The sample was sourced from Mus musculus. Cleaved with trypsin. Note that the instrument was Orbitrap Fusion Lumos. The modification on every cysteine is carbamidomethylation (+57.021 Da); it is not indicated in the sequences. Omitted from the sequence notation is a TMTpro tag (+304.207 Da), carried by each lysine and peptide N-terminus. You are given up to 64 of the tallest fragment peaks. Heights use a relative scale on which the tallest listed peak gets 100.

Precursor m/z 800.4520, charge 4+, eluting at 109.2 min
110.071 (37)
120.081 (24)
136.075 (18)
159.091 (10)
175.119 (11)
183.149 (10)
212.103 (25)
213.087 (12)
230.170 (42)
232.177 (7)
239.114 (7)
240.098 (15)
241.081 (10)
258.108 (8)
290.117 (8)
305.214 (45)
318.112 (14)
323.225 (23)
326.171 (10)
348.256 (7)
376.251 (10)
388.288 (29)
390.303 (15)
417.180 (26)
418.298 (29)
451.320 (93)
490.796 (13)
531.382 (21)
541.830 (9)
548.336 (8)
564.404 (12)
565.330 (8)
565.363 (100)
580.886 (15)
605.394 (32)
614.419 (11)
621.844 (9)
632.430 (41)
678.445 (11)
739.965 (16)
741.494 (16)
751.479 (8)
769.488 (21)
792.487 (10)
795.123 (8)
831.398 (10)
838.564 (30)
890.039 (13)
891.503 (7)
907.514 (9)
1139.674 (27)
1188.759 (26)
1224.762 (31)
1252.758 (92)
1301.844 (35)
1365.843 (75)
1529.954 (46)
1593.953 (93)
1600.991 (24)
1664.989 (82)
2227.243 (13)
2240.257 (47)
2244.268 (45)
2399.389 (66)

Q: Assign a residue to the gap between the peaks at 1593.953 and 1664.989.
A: Gap 71.036: alanine (A), residue mass 71.037.

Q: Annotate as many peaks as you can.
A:
m/z 451.32: y1
m/z 565.36: y2
m/z 678.45: y3
m/z 792.49: y4
m/z 907.51: y5
m/z 838.56: b2
m/z 541.83: b4++
m/z 1139.67: b5
m/z 1252.76: b6
m/z 1365.84: b7
m/z 739.97: b8++
m/z 1593.95: b9
m/z 1664.99: b10
m/z 548.34: y2-NH3
m/z 1188.76: b6-CH4SO
m/z 1301.84: b7-CH4SO
m/z 1529.95: b9-CH4SO
m/z 1600.99: b10-CH4SO
m/z 1224.76: a6
m/z 305.21: whole tag

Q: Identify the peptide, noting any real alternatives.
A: KTPM(+15.99)GIILDALEQQEDNINK - confident

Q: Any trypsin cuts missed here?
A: 1, located after K1.